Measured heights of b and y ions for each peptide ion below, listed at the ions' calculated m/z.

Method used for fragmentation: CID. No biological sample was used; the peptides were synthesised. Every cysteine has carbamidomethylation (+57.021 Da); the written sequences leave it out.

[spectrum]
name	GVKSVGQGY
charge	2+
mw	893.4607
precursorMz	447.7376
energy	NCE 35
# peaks
157.097, 173 <b2>;
182.081, 293 <y1>;
239.103, 478 <y2>;
285.192, 85 <b3>;
328.690, 8 <b7++>;
357.201, 63 <b8++>;
367.161, 67 <y3>;
369.693, 51 <y7++>;
372.224, 93 <b4>;
419.227, 26 <y8++>;
424.183, 612 <y4>;
471.293, 546 <b5>;
523.251, 76 <y5>;
528.314, 82 <b6>;
610.283, 354 <y6>;
656.373, 648 <b7>;
713.394, 401 <b8>;
738.378, 1000 <y7>

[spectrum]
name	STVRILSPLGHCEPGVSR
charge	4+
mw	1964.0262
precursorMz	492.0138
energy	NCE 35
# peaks
175.119, 16 <y1>;
181.113, 4 <y3++>;
189.087, 54 <b2>;
222.632, 7 <b4++>;
258.150, 109 <y5++>;
262.151, 29 <y2>;
279.174, 22 <b5++>;
288.155, 10 <b3>;
322.672, 32 <y6++>;
333.487, 10 <y9+++>;
335.716, 165 <b6++>;
361.219, 181 <y3>;
371.182, 34 <y10+++>;
379.232, 194 <b7++>;
387.896, 9 <b11+++>;
402.687, 35 <y7++>;
403.533, 986 <y11+++>;
418.241, 66 <y4>;
427.758, 54 <b8++>;
432.544, 268 <y12+++>;
441.240, 32 <b12+++>;
444.257, 58 <b4>;
470.238, 105 <y13+++>;
471.217, 69 <y8++>;
499.727, 90 <y9++>;
507.933, 9 <y14+++>;
512.811, 14 <b10++>;
515.294, 138 <y5>;
516.605, 62 <b14+++>;
556.269, 68 <y10++>;
557.341, 98 <b5>;
559.967, 56 <y15+++>;
581.341, 29 <b11++>;
592.989, 763 <y16+++>;
604.796, 1000 <y11++>;
626.672, 32 <y17+++>;
644.336, 75 <y6>;
648.312, 625 <y12++>;
661.356, 7 <b12++>;
670.425, 82 <b6>;
704.854, 29 <y13++>;
725.877, 62 <b13++>;
757.457, 169 <b7>;
761.396, 6 <y14++>;
774.404, 14 <b14++>;
802.914, 10 <b15++>;
804.367, 10 <y7>;
839.446, 2 <y15++>;
852.448, 5 <b16++>;
854.509, 10 <b8>;
939.504, 2 <y17++>;
941.426, 2 <y8>;
967.594, 1 <b9>;
998.447, 3 <y9>;
1024.615, 1 <b10>

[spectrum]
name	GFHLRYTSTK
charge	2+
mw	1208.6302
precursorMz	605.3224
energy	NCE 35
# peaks
205.097, 11 <b2>;
248.160, 121 <y2>;
300.155, 36 <y5++>;
306.174, 21 <b5++>;
335.193, 165 <y3>;
342.156, 300 <b3>;
378.206, 10 <y6++>;
387.706, 27 <b6++>;
434.748, 37 <y7++>;
436.240, 101 <y4>;
438.230, 118 <b7++>;
455.240, 85 <b4>;
481.746, 114 <b8++>;
503.277, 1000 <y8++>;
532.270, 280 <b9++>;
599.304, 231 <y5>;
611.341, 177 <b5>;
755.405, 326 <y6>;
774.405, 123 <b6>;
868.489, 406 <y7>;
875.452, 320 <b7>;
962.484, 194 <b8>;
1005.548, 85 <y8>;
1063.532, 350 <b9>